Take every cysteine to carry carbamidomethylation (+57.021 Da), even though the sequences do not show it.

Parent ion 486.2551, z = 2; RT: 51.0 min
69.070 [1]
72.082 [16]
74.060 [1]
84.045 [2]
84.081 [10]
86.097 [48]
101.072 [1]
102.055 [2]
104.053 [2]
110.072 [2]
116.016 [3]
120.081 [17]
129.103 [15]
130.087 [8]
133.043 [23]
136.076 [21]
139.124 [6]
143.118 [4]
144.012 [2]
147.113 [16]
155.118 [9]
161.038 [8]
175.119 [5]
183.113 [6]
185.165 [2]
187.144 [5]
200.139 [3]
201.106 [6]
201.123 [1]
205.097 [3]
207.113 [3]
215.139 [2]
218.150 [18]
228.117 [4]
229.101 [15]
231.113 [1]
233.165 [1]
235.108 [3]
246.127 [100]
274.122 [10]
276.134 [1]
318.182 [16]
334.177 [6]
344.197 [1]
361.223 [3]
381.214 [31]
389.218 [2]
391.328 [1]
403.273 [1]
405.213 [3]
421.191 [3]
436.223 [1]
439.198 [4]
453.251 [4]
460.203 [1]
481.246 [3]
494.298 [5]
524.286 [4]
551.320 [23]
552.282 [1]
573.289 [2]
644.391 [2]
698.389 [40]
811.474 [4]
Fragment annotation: y1 +K 147.113 | y2 +A 218.150 | y3 +Y 381.214 | y4 +I 494.298 | y5 +G 551.320 | y6 +F 698.389 | y7 +L 811.474 | b2 +CL 274.122 | b3 +F 421.191 | y1-H2O 129.103 | y1-NH3 130.087 | y2-H2O 200.139 | y2-NH3 201.123 | b4-H2O 460.203 | b5-H2O 573.289 | a1 133.043 | a2 246.127 | int. FG 205.097 | int. YA-CO 207.113 | int. YA 235.108 | int. LFG 318.182 | int. GIY 334.177 | int. GIYA 405.213 | int. FGIY 481.246 | immonium K-NH3 84.081 | immonium L/I 86.097 | immonium F 120.081 | immonium Y 136.076
Best match: CLFGIYAK
ID confidence: firm
Formula: C46H70N10O11S; Calculated mass: 970.4946 Da; Precursor error: +1.1 ppm; Cleavages seen: 7 of 7; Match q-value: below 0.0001; Order not fixed by the main ion series: none

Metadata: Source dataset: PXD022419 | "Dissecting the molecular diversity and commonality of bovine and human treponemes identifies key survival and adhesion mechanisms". Experimental condition: organism: Treponema phagedenis; material: cell pellet. The protease here was trypsin. For these measurements the instrument was Q Exactive.